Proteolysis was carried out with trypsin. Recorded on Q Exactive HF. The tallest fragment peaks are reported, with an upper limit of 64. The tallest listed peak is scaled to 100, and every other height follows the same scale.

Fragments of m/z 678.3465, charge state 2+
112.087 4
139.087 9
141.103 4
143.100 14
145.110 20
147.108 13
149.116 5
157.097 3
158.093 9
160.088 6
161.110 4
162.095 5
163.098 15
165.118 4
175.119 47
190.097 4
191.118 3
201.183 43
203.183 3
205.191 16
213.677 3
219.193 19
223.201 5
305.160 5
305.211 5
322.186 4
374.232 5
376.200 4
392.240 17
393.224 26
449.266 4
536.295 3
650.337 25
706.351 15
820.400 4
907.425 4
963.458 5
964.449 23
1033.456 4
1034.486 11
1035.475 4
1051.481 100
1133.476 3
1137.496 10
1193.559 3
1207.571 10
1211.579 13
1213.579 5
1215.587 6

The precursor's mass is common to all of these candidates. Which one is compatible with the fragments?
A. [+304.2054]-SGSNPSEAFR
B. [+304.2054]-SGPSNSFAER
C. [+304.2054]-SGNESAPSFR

Option A: [+304.2054]-SGSNPSEAFR. b and y ions with a match: 13 for A, 5 for B and 7 for C.

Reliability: almost certain
Peaks accounted for: [(112.087, "immonium R-NH3"), (158.093, "y1-NH3"), (175.119, "y1"), (305.160, "y2-NH3"), (305.211, "tag ion"), (322.186, "y2"), (376.200, "y3-NH3"), (392.240, "b1"), (393.224, "y3"), (449.266, "b2"), (536.295, "b3"), (650.337, "b4"), (706.351, "y6"), (820.400, "y7"), (907.425, "y8"), (963.458, "b7"), (964.449, "y9"), (1034.486, "b8")]